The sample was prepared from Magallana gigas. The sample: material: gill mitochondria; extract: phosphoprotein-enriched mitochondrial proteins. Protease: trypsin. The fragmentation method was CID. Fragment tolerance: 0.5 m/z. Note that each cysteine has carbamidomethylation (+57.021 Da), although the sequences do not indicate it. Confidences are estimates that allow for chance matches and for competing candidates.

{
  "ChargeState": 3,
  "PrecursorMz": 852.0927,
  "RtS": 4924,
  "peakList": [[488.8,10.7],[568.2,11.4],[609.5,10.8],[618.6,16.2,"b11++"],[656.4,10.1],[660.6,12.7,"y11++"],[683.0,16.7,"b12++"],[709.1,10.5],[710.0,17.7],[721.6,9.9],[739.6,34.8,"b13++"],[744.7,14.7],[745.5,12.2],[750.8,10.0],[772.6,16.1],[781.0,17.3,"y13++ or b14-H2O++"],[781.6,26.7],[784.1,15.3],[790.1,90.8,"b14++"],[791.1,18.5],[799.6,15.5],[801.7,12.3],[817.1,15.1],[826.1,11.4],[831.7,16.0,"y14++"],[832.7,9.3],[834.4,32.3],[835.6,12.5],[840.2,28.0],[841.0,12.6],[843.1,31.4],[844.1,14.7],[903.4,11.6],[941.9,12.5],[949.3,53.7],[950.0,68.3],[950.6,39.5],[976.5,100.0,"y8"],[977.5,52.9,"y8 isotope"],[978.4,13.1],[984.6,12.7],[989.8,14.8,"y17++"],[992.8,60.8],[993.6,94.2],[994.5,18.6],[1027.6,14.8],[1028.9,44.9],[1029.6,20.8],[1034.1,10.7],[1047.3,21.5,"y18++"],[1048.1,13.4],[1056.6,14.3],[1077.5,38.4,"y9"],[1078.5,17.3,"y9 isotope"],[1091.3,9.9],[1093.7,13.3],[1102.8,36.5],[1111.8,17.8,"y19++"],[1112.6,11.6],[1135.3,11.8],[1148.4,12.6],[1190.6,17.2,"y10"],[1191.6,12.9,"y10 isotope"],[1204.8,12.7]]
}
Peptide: FGKEDTSQTKLELTPEEETMIK
Certainty: 99%
Modified residues: none; Formula: C110H180N26O41S; Calculated monoisotopic mass: 2553.2520 Da; Precursor error: +1.7 ppm; Matched intensity: 33%; Precursor neutral mass: 2553.256 Da